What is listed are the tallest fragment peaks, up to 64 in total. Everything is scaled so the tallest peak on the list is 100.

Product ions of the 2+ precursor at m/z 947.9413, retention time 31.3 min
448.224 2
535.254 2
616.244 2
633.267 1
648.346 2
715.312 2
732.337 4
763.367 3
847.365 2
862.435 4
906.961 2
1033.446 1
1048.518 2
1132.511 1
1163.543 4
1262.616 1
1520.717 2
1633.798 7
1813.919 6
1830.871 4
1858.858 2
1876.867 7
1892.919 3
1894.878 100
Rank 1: C(pam)SIGSNVDWVDLSGPM(ox)K, leaning
Measured neutral mass: 1893.868 Da
Fragment ions: y4 = 448.224, y5 +S = 535.254, y6 +L = 648.346, y7 +D = 763.367, y8 +V = 862.435, y9 +W = 1048.518, y10 +D = 1163.543, y11 +V = 1262.616, y14 +GSN = 1520.717, y15 +I = 1633.798, b6 = 633.267, b7 +V = 732.337, b8 +D = 847.365, b9 +W = 1033.446, b10 +V = 1132.511, b6-17 = 616.244, b7-17 = 715.312, precursor = 1894.878

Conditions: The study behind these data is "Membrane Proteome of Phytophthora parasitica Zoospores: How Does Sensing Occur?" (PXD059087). Biological source: Phytophthora nicotianae. Conditions of this sample: material: zoospore flagella membrane fraction; time: zoospore stage; medium: V8 liquid medium, then 2% water agar for 7 days, zoospores released in water; extract: membrane-enriched (Mem-PER), SDS-PAGE gel band in-gel tryptic digest. The protein sample was treated with trypsin for digestion. Instrument used: timsTOF Pro.